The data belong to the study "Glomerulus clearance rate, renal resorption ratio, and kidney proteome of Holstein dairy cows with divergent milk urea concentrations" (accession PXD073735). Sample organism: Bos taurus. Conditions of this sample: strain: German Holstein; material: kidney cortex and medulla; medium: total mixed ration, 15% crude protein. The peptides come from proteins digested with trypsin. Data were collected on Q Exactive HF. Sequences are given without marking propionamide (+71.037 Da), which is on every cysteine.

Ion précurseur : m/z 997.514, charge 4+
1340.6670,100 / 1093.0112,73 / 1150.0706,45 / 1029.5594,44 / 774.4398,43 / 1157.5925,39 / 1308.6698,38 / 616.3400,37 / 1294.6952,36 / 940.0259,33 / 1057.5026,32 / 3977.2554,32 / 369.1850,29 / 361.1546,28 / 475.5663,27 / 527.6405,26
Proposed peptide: LTAFELVYEQIPATLIADSMAAAAMAHQGVSAVVVGADR
Confidence: low, 60%
Observed mass: 3986.027 Da
Peak assignments: y(28)++ = 1340.6670, y(23)++ = 1093.0112, y(11) = 1029.5594, b(7) = 774.4398, y(6) = 616.3400, y(13) = 1294.6952, y(22)++ = 1057.5026, int(SMAA) = 361.1546